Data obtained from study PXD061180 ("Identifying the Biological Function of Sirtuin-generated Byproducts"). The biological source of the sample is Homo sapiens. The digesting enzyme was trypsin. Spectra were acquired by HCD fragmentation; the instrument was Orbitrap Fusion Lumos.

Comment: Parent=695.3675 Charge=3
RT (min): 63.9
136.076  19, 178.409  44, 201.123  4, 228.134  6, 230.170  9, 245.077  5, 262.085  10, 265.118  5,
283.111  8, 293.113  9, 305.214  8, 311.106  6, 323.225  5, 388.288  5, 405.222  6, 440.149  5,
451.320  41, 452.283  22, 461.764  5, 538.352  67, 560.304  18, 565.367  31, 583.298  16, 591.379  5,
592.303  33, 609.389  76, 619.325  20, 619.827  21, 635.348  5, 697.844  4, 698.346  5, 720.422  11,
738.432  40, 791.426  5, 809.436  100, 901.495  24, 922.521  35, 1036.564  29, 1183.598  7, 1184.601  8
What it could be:
#1 (tmtpro)-FIEDLNM(ox)YEASK(tmtpro) (very strong)
Elemental formula: C81[13C]14H148N16[15N]4O29S
Monoisotopic mass: 2083.0793 Da
Precursor mass error: +0.7 ppm
Bonds covered: 10 of 11
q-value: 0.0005
Assignments:
136.076,Imm-Y
228.134,internal-LN
245.077,internal-ED
262.085,internal-NM(ox)
265.118,internal-YE-CO
283.111,internal-M(ox)Y-CO
293.113,internal-YE
305.214,cleaved tag
311.106,internal-M(ox)Y
440.149,internal-M(ox)YE
451.320,y1
452.283,b1
538.352,y2
565.367,b2
591.379,y3-H2O
609.389,y3
720.422,y4-H2O
738.432,y4
791.426,b4-H2O
809.436,b4
901.495,y5
922.521,b5
1036.564,b6
1183.598,b7
1184.601,b7 13C